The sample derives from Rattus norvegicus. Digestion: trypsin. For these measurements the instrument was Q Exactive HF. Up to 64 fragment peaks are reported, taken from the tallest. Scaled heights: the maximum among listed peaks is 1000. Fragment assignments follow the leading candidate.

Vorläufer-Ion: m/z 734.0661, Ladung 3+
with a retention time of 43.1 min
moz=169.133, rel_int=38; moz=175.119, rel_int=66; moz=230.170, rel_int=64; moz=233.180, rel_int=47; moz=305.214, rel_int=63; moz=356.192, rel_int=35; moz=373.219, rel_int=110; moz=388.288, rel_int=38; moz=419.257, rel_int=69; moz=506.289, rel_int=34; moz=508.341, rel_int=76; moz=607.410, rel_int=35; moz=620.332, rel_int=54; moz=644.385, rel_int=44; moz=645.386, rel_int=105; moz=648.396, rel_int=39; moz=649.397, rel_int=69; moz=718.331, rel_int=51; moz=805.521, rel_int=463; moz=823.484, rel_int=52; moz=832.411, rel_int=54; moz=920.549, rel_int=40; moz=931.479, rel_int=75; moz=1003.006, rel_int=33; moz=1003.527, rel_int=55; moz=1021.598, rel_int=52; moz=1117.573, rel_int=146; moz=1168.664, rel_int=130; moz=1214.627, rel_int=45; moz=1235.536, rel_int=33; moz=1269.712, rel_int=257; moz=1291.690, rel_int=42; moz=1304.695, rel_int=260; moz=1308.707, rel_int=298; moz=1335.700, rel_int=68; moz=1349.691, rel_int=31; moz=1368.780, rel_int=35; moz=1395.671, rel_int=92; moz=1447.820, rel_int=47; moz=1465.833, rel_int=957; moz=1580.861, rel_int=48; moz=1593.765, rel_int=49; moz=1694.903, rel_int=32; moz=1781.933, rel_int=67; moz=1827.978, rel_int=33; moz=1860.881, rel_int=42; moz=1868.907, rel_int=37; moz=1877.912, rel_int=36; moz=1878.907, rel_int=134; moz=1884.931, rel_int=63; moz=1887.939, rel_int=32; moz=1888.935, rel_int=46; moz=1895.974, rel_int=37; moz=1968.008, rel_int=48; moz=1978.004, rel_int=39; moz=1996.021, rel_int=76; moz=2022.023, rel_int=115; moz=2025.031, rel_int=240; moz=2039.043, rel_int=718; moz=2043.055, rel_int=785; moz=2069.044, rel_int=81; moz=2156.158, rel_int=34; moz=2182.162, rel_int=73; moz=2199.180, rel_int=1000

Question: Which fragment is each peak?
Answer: 1465.833 -> y10 | 805.521 -> y4 | 1269.712 -> y8 | 1168.664 -> y7 | 373.219 -> y3 | 645.386 -> int(DK(+304.21)P) | 1395.671 -> b10 | 931.479 -> b6 | 419.257 -> b1 | 1781.933 -> y13 | 175.119 -> y1 | 305.214 -> tag ion | 620.332 -> b3 | 832.411 -> b5 | 1021.598 -> y6 | 718.331 -> b4-NH3 | 1580.861 -> y11 | 1447.820 -> y10-H2O | 920.549 -> y5 | 1368.780 -> y9 | 356.192 -> y3-NH3 | 506.289 -> b2 | 1827.978 -> b11 | 1694.903 -> y12

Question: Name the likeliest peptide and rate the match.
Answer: {"(+304.21)-NSNDPVTFTDK(+304.21)PTR": "confident, 99%"}

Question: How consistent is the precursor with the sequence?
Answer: Computed m/z 734.0666, giving -0.7 ppm error.

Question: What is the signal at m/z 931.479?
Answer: Ion b6 is the peak at m/z 931.479: the first 6 residues (NSNDPV), charge 1+.

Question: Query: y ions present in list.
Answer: y1, y3, y4, y5, y6, y7, y8, y9, y10, y11, y12 and y13.

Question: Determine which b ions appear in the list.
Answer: b1, b2, b3, b5, b6, b10 and b11.